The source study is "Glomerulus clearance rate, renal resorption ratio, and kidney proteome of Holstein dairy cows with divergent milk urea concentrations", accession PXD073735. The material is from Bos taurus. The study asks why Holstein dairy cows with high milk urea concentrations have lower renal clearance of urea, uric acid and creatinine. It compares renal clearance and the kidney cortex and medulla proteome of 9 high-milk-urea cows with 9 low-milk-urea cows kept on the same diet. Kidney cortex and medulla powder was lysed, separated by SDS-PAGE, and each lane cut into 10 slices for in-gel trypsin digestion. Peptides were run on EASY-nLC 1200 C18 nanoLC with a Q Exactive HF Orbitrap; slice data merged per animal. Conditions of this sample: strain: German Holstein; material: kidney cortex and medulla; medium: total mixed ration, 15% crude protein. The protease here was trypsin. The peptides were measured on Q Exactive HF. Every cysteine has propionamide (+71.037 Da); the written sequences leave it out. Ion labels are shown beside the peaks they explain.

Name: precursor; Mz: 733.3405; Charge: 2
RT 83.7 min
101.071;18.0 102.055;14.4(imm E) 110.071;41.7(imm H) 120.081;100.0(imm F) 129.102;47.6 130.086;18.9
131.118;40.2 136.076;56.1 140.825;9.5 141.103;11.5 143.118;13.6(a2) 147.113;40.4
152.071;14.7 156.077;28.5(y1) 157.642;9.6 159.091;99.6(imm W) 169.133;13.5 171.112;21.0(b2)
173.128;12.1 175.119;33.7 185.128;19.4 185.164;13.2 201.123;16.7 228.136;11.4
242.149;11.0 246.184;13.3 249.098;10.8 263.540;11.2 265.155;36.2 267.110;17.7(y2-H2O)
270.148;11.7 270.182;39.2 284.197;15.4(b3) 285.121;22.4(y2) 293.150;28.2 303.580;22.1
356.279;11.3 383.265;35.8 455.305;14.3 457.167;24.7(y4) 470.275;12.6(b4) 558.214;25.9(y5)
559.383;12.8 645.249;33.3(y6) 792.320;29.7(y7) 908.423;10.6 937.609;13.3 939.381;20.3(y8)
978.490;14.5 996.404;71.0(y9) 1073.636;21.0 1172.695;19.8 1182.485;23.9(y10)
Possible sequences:
  LGIWGFFSTGDEH	almost certain
Modifications: none
Theoretical neutral mass: 1464.6674 Da
Mass error: -0.6 ppm
Bond coverage: 10 of 12
Neutral mass: 1464.666 Da
Cleavage: one end was not made by the enzyme
Order not shown by the fragments: L1-G2, G10-D11